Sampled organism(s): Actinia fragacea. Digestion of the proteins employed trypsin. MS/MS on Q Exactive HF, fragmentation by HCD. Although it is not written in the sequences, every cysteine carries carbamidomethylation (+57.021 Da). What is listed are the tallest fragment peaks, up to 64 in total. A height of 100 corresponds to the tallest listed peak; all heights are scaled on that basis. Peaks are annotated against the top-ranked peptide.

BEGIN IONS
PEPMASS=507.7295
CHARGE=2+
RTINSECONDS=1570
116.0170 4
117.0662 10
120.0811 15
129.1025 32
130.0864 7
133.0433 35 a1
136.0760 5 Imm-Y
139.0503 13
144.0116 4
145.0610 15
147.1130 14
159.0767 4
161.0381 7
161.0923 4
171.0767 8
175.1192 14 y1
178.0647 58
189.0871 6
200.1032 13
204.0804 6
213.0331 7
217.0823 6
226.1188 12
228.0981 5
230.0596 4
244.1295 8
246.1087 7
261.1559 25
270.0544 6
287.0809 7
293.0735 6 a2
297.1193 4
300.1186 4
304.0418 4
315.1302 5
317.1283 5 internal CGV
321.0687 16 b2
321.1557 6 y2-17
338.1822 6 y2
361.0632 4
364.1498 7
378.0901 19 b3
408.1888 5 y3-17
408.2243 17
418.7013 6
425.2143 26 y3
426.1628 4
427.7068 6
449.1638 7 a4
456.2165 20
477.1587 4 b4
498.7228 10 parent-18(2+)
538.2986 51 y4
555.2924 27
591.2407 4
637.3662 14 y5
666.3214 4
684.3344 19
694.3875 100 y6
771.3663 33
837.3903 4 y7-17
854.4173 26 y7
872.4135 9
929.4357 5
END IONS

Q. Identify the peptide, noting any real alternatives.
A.
1. CCGVLSYR (99%)